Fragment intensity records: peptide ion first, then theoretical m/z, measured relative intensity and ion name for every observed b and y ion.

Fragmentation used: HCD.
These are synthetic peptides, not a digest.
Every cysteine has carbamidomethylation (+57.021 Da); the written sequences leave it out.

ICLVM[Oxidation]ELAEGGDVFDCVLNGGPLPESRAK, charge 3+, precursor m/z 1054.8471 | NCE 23
274.122[92] [b2]
374.251[4] [y3]
387.206[100] [b3]
461.283[5] [y4]
486.274[63] [b4]
506.283[25] [y10^2+]
563.304[5] [y11^2+]
619.846[4] [y12^2+]
633.310[23] [b5]
687.378[20] [y6]
762.352[29] [b6]
875.437[36] [b7]
880.443[6] [y16^2+]
897.515[8] [y8]
929.978[8] [y17^2+]
946.474[33] [b8]
987.491[7] [y18^2+]
1016.002[13] [y19^2+]
1044.513[48] [y20^2+]
1075.516[27] [b9]
1109.034[29] [y21^2+]
1132.538[6] [b10]
1144.552[44] [y22^2+]
1201.094[26] [y23^2+]
1265.616[17] [y24^2+]
1339.133[42] [y25^2+]
1388.668[16] [y26^2+]
1445.210[12] [y27^2+]

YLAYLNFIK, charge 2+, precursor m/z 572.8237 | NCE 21
147.113[4] [y1]
260.197[1] [y2]
277.155[50] [b2]
348.192[13] [b3]
407.265[1] [y3]
434.750[2] [y7^2+]
491.292[2] [y8^2+]
511.255[3] [b4]
521.308[5] [y4]
624.339[1] [b5]
634.392[10] [y5]
797.456[23] [y6]
868.493[100] [y7]
885.451[1] [b7]
981.577[7] [y8]
998.535[1] [b8]

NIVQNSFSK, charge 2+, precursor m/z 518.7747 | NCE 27
147.113[1] [y1]
228.134[32] [b2]
234.145[3] [y2]
327.203[7] [b3]
355.677[1] [y6^2+]
381.213[2] [y3]
405.211[5] [y7^2+]
455.261[1] [b4]
461.753[2] [y8^2+]
468.245[4] [y4]
569.304[1] [b5]
582.288[9] [y5]
656.336[1] [b6]
710.347[27] [y6]
809.415[100] [y7]
890.437[1] [b8]
922.499[1] [y8]

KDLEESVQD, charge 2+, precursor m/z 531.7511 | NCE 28
134.045[27] [y1]
244.129[4] [b2]
262.103[53] [y2]
308.153[1] [b5^2+]
351.669[6] [b6^2+]
357.213[7] [b3]
361.172[3] [y3]
401.203[7] [b7^2+]
448.204[3] [y4]
465.232[5] [b8^2+]
486.256[11] [b4]
577.246[1] [y5]
615.298[19] [b5]
702.330[60] [b6]
706.289[1] [y6]
801.399[100] [b7]
929.457[18] [b8]

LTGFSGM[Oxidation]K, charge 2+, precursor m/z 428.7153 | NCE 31
147.113[7] [y1]
215.139[37] [b2]
293.139[2] [y5^2+]
294.148[10] [y2]
351.170[20] [y3]
372.173[3] [y7^2+]
438.202[39] [y4]
585.270[18] [y5]
642.292[100] [y6]
743.339[67] [y7]

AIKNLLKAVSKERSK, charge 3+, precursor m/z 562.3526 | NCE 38
147.113[39] [y1]
185.128[16] [b2]
234.145[5] [y2]
313.223[11] [b3]
324.195[6] [y5^2+]
367.711[10] [y6^2+]
390.246[17] [y3]
417.246[8] [y7^2+]
427.266[15] [b4]
452.764[23] [y8^2+]
516.812[23] [y9^2+]
519.289[33] [y4]
540.350[25] [b5]
573.354[17] [y10^2+]
629.896[8] [y11^2+]
647.383[24] [y5]
653.434[8] [b6]
686.917[55] [y12^2+]
734.416[93] [y6]
750.965[45] [y13^2+]
833.484[50] [y7]
904.521[100] [y8]
1032.616[42] [y9]
1145.700[14] [y10]

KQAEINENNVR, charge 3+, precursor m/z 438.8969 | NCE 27
175.119[28] [y1]
194.619[1] [y3^2+]
229.124[5] [b4^2+]
251.640[2] [y4^2+]
257.161[9] [b2]
274.187[27] [y2]
316.162[2] [y5^2+]
328.198[13] [b3]
342.687[4] [b6^2+]
373.183[4] [y6^2+]
388.230[67] [y3]
407.209[7] [b7^2+]
457.241[98] [b4]
502.273[100] [y4]
521.252[2] [b9^2+]
570.325[56] [b5]
631.316[60] [y5]
684.367[26] [b6]
745.359[27] [y6]
813.410[9] [b7]
927.453[1] [b8]

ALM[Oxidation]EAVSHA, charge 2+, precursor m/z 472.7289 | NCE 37
185.128[45] [b2]
207.111[1] [y4^2+]
227.114[87] [y2]
242.629[1] [y5^2+]
314.146[100] [y3]
332.164[12] [b3]
380.668[9] [y7^2+]
413.214[34] [y4]
428.205[1] [b8^2+]
437.210[4] [y8^2+]
461.206[4] [b4]
484.251[46] [y5]
532.244[1] [b5]
613.294[38] [y6]
631.312[1] [b6]
760.329[28] [y7]
873.413[1] [y8]

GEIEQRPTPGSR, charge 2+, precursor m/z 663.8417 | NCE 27
175.119[14] [y1]
300.155[7] [b3]
416.225[8] [y4]
449.746[85] [y8^2+]
570.810[100] [y10^2+]
614.326[31] [y6]
713.358[17] [b6]
911.458[16] [b8]
1152.564[9] [b11]

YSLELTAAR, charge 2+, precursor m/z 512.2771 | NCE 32
175.119[13] [y1]
209.624[1] [y4^2+]
246.156[4] [y2]
251.103[34] [b2]
266.166[1] [y5^2+]
317.193[15] [y3]
364.187[3] [b3]
387.229[2] [y7^2+]
418.241[57] [y4]
493.229[5] [b4]
531.325[100] [y5]
606.313[1] [b5]
660.367[99] [y6]
773.452[85] [y7]
860.484[67] [y8]

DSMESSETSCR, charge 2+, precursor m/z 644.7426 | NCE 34
175.119[8] [y1]
203.066[19] [b2]
334.107[8] [b3]
335.150[5] [y2]
422.182[15] [y3]
463.149[7] [b4]
523.229[26] [y4]
543.713[3] [y9^2+]
550.181[2] [b5]
652.272[19] [y5]
739.304[42] [y6]
826.336[100] [y7]
955.379[50] [y8]
1086.419[7] [y9]

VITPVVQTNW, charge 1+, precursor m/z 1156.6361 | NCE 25
205.097[1] [y1]
213.160[2] [b2]
314.207[6] [b3]
319.140[6] [y2]
411.260[3] [b4]
420.188[9] [y3]
510.329[22] [b5]
548.246[28] [y4]
609.397[38] [b6]
647.315[23] [y5]
737.456[41] [b7]
746.383[1] [y6]
838.503[25] [b8]
843.436[100] [y7]
944.484[37] [y8]
952.546[15] [b9]
1057.568[1] [y9]